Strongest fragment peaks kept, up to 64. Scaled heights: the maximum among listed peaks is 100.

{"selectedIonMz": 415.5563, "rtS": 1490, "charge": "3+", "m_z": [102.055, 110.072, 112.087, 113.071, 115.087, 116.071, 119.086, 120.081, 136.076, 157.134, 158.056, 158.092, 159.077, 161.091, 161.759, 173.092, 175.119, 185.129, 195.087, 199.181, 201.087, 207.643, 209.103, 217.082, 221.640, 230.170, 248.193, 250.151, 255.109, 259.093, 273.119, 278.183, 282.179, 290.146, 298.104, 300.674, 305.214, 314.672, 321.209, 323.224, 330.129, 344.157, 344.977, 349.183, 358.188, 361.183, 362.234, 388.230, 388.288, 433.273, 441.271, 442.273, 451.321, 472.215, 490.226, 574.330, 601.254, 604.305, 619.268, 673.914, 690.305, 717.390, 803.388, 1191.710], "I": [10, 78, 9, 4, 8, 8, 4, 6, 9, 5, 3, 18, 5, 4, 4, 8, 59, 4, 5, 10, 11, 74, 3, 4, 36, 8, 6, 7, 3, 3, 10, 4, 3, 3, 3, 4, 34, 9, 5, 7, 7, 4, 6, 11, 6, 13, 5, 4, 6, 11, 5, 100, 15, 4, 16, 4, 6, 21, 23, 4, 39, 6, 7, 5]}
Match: [TMTpro]-HIAEEADR
Match probability: 99%
Mass error: -0.9 ppm
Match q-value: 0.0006
Matched peaks:
m/z 442.273: b(1)
m/z 110.072: imm H
m/z 175.119: y(1)
m/z 690.305: y(6)
m/z 221.640: b(1)^2
m/z 305.214: tag ion
m/z 619.268: y(5)
m/z 158.092: y(1)-NH3
m/z 490.226: y(4)
m/z 361.183: y(3)
m/z 201.087: internal-AE
m/z 273.119: y(2)-NH3
m/z 102.055: imm E
m/z 112.087: imm R-NH3
m/z 173.092: internal-AE-CO
m/z 803.388: y(7)
m/z 330.129: internal-AEE
m/z 601.254: y(5)-H2O
m/z 157.134: internal-IA-CO
m/z 278.183: b(2)^2
m/z 185.129: internal-IA
m/z 344.157: y(3)-NH3
m/z 472.215: y(4)-H2O
m/z 290.146: y(2)
m/z 259.093: internal-EE

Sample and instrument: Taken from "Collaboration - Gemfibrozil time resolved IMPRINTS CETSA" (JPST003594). The origin of the sample is Homo sapiens. Sample details: strain: PC3; fraction: 18. The peptides come from proteins digested with trypsin. Fragmentation was carried out by HCD, with Q Exactive as the instrument.